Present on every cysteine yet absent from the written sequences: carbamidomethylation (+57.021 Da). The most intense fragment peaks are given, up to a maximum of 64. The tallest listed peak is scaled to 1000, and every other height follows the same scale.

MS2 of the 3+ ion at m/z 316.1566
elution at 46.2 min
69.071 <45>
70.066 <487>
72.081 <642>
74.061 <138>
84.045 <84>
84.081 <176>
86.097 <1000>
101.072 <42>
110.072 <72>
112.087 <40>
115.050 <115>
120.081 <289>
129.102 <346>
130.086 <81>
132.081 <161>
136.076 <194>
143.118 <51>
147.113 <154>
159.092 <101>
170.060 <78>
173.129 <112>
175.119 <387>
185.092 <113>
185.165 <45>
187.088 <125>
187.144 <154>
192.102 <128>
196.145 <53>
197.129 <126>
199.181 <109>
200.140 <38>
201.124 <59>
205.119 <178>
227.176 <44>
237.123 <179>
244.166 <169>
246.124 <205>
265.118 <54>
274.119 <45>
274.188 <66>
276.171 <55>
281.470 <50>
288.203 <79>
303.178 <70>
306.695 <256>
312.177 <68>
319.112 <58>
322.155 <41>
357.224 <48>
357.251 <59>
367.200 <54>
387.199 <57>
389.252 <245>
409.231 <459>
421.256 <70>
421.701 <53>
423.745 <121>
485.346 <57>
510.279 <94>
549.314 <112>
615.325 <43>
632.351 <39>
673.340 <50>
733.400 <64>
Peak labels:
70.066: immonium P
409.231: y3
175.119: y1
246.124: a2
136.076: immonium Y
205.119: y3++
74.061: immonium T
159.092: immonium W
510.279: y4
110.072: immonium H
312.177: y2
421.701: y6-NH3++
673.340: y5
274.119: b2
112.087: immonium R-NH3
Interpretation: SWYTPHR (99%)
PTMs: none; Calculated mass: 945.4457 Da; Mass error: +2.4 ppm; Explained intensity: 29%; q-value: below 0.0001; From protein: Activating signal cointegrator 1 (TRIP4, Q15650); Residues: 458-464

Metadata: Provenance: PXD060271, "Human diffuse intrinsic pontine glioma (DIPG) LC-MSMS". Species: Homo sapiens. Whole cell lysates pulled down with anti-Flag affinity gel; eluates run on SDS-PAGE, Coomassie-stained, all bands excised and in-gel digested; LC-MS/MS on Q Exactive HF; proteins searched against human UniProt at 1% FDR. Digestion was done with trypsin. Measured on Q Exactive HF (HCD).